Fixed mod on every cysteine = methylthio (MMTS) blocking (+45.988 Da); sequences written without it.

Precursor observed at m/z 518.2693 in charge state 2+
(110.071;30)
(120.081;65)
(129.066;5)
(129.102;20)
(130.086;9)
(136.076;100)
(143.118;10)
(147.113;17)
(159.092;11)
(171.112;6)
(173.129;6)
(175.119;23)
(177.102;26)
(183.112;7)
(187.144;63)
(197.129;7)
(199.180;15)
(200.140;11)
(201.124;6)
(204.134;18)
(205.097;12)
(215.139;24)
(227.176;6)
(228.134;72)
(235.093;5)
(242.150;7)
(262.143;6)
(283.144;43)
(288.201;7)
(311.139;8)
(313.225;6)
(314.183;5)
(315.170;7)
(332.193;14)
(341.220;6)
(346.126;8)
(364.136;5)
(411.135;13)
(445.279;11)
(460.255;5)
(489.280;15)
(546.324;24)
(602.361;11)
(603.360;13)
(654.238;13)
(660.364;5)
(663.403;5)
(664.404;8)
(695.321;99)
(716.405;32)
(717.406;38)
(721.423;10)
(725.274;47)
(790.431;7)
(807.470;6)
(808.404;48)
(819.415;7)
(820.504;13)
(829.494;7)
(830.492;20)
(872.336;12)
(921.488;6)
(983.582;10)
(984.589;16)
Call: GGLLCTLQGK [confident]
Chemical formula: C43H78N12O13S2 | Calculated mass: 1034.5253 Da | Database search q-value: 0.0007 | Species: Rattus norvegicus | Stretches of unproven order: none
Peaks accounted for: 129.102 = y1-H2O; 130.086 = y1-NH3; 147.113 = y1; 200.140 = a3; 204.134 = y2; 228.134 = b3; 313.225 = a4; 314.183 = y3-H2O; 315.170 = y3-NH3; 332.193 = y3; 341.220 = b4; 346.126 = int LCT-H2O; 364.136 = int LCT; 445.279 = y4; 546.324 = y5; 695.321 = y6; 808.404 = y7; 921.488 = y8

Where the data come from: The sample was prepared from Rattus norvegicus. Conditions of this sample: strain: BXH6 recombinant inbred; material: liver; genotype: Tuft1 nonsense mutant. Proteins were digested with trypsin. Mass spectrometer: Orbitrap Exploris 480. Fragmentation method: HCD.